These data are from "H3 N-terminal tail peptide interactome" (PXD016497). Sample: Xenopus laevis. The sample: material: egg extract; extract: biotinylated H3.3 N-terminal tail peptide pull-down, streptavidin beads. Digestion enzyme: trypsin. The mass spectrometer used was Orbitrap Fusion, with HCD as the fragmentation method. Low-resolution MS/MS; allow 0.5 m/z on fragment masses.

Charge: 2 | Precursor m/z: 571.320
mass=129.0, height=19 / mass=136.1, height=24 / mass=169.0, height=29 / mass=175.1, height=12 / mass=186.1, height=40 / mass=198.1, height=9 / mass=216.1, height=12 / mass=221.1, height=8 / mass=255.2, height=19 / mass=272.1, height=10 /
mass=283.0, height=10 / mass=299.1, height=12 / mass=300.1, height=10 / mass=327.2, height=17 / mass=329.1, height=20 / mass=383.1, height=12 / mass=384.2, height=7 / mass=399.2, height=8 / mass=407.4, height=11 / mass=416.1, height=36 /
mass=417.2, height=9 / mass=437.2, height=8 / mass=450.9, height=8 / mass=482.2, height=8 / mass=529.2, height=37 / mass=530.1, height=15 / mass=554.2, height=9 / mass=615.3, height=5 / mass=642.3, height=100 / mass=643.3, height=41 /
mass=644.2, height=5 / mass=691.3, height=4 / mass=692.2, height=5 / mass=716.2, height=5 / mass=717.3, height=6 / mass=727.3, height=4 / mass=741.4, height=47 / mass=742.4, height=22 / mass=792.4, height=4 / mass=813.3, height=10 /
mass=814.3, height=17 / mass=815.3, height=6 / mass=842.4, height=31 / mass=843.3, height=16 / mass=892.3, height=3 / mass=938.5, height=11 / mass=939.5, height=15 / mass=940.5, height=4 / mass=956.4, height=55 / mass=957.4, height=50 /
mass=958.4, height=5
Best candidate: GQNTVLLSGPR (firm, 99%)
Theoretical neutral mass: 1140.6251 Da | Bonds covered: 8 of 10 | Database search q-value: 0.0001
What each peak is:
169.0: b2-17
175.1: y1
186.1: b2
272.1: y2 or a3
283.0: b3-17
300.1: b3
329.1: y3
383.1: b4-18
399.2: y4-17
416.1: y4
417.2: y4 13C
482.2: b5-18
529.2: y5
530.1: y5 13C
642.3: y6
643.3: y6 13C
741.4: y7
742.4: y7 13C
813.3: b8
842.4: y8
843.3: y8 13C
938.5: y9-18
939.5: y9-17 or a10
956.4: y9